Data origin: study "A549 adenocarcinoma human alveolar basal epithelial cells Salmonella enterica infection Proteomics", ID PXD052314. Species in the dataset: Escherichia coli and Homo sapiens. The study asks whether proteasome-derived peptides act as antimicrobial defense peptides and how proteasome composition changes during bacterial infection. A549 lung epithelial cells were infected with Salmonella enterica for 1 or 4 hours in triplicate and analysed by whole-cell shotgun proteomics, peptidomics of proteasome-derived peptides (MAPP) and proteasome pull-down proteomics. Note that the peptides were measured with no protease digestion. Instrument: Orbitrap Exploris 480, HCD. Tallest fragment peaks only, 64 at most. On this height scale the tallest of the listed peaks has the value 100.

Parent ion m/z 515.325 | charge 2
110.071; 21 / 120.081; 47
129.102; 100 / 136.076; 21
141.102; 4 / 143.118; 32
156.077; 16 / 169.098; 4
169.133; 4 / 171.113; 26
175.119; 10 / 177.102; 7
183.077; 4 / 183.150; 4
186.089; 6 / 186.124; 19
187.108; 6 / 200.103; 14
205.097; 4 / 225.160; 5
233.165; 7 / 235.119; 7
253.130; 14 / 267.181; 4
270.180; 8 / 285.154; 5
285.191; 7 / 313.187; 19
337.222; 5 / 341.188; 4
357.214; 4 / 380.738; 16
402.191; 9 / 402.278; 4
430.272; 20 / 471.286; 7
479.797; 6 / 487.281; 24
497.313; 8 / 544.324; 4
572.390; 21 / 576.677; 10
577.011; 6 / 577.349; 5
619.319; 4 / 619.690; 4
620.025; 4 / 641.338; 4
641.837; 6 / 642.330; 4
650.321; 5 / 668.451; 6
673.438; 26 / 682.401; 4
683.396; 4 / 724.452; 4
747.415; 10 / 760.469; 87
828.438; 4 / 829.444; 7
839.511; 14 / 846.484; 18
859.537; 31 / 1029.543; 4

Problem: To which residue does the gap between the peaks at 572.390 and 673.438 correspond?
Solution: With a residue mass of 101.048, threonine (T) matches the gap of 101.048.

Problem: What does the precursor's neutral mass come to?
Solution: 1028.635 Da, calculated as (m/z − 1.00728) × 2.

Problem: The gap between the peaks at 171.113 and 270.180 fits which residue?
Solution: Difference 99.067, in line with valine (V) (residue mass 99.068).

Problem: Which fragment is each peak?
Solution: y7 (760.469), a2 (143.118), y8 (859.537), y6 (673.438), b2 (171.113), y5 (572.390), y8^2 (430.272), y7^2 (380.738), y1 (175.119), b3 (270.180), y6^2 (337.222), b4 (357.214)

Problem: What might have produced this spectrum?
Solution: GLVSTGLKVR - very strong, 99%

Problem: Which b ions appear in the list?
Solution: b2, b3 and b4.

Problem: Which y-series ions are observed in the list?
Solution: y1, y5, y6, y7 and y8.

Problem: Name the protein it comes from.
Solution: Elongation factor 2 (EEF2, P13639, Homo sapiens), residues 419 to 428.